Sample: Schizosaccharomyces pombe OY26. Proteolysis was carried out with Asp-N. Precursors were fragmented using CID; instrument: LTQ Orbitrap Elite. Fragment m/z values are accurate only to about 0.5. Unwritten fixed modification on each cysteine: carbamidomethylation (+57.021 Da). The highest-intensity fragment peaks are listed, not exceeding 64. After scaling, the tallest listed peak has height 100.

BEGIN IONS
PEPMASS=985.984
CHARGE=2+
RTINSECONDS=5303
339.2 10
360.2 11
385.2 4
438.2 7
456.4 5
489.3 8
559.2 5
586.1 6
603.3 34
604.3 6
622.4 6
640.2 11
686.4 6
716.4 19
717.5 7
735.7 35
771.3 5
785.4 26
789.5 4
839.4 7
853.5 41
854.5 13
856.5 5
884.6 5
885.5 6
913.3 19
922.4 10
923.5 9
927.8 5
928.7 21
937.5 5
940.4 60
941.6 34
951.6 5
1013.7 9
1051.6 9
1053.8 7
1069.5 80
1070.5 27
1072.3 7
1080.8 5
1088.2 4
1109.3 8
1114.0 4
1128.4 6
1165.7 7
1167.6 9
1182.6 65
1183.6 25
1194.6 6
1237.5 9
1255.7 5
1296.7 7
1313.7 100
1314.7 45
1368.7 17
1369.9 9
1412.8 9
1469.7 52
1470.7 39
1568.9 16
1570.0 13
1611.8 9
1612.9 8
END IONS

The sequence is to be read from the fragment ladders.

A neutral mass of 1969.953 Da follows from the precursor at m/z 985.984 with charge 2+.

The y series is read from the C-terminus and starts from water plus a proton (19.018):
y? 360.2: +341.2 = unidentified residues
y? 489.3: +129.1 = E
y? 603.3: +114.0 = N
y? 716.4: +113.1 = L/I
y? 853.5: +137.1 = H
y? 940.4: +86.9 = S
y? 1069.5: +129.1 = E
y? 1182.6: +113.1 = L/I
y? 1313.7: +131.1 = M
y? 1412.8: +99.1 = V
y? 1469.7: +56.9 = G
y? 1568.9: +99.2 = V
Last y ion to MH+: 402.1 = unidentified residues

In the b series, reading runs from the N-terminus and begins at a proton (1.007):
b? 559.2: +558.2 = unidentified residues
b? 789.5: +230.3 = a gap that could be D + D, or E + T, or M + V
b? 1255.7: +466.2 = unidentified residues
b? 1368.7: +113.0 = L/I
b? 1611.8: +243.1 = a gap that could be D + K/Q, or E + N, or G + W, or R + S
The last b ion falls 341.2 short of MH+ minus water, which corresponds to unidentified residues

Result: {402.1}VGVMLESHLNE{341.2}, incomplete where a mass is shown. Leu and Ile weigh the same, so both are written L.

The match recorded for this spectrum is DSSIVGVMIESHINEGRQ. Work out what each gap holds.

- DSSI: calculated 402.175, observed 402.1
- GRQ: calculated 341.181, observed 341.2
Calculated mass 1969.953 Da; observed 1969.953 Da.

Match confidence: 0.99
Fragment matches: {"1313.7": "y11+", "1069.5": "y9+", "1182.6": "y10+", "940.4": "y8+", "1469.7": "y13+", "1314.7": "y11+ isotope", "853.5": "y7+", "1470.7": "y13+ isotope", "735.7": "y13++", "603.3": "y5+", "941.6": "y8+ isotope", "1070.5": "y9+ isotope", "785.4": "y14++", "1183.6": "y10+ isotope", "928.7": "y17++", "913.3": "b17++", "716.4": "y6+", "1368.7": "b13+", "1568.9": "y14+", "1570.0": "y14+ isotope", "854.5": "y7+ isotope", "640.2": "b7-H2O+", "360.2": "y3+", "922.4": "y8-H2O+", "1611.8": "b15+", "1051.6": "y9-H2O+", "1412.8": "y12+", "1612.9": "b15+ isotope", "489.3": "y4+", "1165.7": "y10-NH3+", "717.5": "y6+ isotope", "1296.7": "y11-NH3+", "604.3": "y5+ isotope", "1255.7": "b12+", "771.3": "b8-H2O+", "559.2": "b6+", "884.6": "b9-H2O+", "385.2": "b4-H2O+", "789.5": "b8+"}